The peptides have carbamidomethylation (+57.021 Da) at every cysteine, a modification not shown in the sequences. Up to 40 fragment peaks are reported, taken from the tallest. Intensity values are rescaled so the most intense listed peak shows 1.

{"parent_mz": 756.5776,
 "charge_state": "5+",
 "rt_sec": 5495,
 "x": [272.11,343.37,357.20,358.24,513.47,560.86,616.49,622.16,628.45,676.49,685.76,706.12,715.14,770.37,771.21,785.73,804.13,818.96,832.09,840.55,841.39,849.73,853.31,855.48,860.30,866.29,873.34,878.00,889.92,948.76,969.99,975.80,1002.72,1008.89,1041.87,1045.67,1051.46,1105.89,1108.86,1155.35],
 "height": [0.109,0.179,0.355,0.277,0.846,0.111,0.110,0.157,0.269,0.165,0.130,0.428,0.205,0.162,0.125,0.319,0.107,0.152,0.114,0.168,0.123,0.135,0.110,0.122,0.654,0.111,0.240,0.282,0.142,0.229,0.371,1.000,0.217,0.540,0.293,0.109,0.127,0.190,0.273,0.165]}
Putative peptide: LGHGLLSGEYSKPAPESGDGEQVTEQKEVQDGIAPR
How sure: highly likely
Also possible: none found
Modified residues: none | Chemical formula: C161H256N46O59 | Precursor error: +1.9 ppm | Matched intensity: 57% | Bond coverage: 15 of 35 | Source protein: Ubiquitin carboxyl-terminal hydrolase (USP5, F1N3P2) | Location: 380-415 | Measured neutral mass: 3777.852 Da
Annotation: y2 at 272.11; y3 at 343.37; y5 at 513.47; b12++ at 622.16; y6 at 628.45; y12++ at 685.76; b14++ at 706.12; y14++ at 785.73; b16++ at 818.96; y15++ at 849.73; y8 at 855.48; b19++ at 948.76; b28+++ at 975.80; b29+++ at 1008.89; b21++ at 1041.87; b30+++ at 1051.46; b22++ at 1105.89; b32+++ at 1108.86; b23++ at 1155.35

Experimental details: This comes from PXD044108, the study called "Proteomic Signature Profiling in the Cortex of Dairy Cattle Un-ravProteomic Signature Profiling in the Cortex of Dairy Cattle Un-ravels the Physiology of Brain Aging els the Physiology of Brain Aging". The sample derives from Bos taurus. Conditions of this sample: material: brain cortex; health: healthy; treatment: aged (16-24 years). The proteins underwent trypsin digestion. Acquisition details: instrument LTQ Orbitrap, fragmentation CID. Fragment tolerance: 0.5 m/z.